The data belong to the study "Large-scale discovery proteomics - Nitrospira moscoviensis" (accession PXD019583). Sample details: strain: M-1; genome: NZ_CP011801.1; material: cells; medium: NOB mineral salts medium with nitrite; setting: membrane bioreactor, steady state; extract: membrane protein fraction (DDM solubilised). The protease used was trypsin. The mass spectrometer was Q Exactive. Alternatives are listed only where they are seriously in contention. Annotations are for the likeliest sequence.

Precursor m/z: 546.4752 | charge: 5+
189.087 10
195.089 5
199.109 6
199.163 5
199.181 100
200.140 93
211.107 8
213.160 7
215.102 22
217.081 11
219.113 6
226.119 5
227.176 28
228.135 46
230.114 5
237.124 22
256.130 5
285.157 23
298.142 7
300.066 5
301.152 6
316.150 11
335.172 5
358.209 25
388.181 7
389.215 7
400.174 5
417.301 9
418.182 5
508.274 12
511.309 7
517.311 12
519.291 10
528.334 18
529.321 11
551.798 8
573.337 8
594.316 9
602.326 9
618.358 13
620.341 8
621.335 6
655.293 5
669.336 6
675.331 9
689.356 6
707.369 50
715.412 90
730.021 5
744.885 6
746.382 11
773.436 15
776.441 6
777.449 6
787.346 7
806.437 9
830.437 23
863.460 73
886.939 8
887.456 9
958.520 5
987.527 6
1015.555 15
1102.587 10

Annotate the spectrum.
* 199.181 = a2
* 715.412 = y6
* 227.176 = b2
* 358.209 = y6++
* 830.437 = y7
* 1015.555 = y9
* 618.358 = y5
* 517.311 = y4
* 316.150 = VDT internal
* 746.382 = y15++
* 1102.587 = y10
* 675.331 = y21+++
* 551.798 = y10++
* 886.939 = y18++
* 389.215 = y3
* 388.181 = SGKD internal
* 298.142 = VDT-H2O internal
* 689.356 = y13++
* 301.152 = GKD internal

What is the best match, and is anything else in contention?
IIVDTYGGHGSHGGGAFSGKDPTKVDR
Certainty: confident, 99%

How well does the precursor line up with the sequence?
Error +1.1 ppm vs. calculated m/z 546.4746.

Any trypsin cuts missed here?
2 missed, following K20 and K24.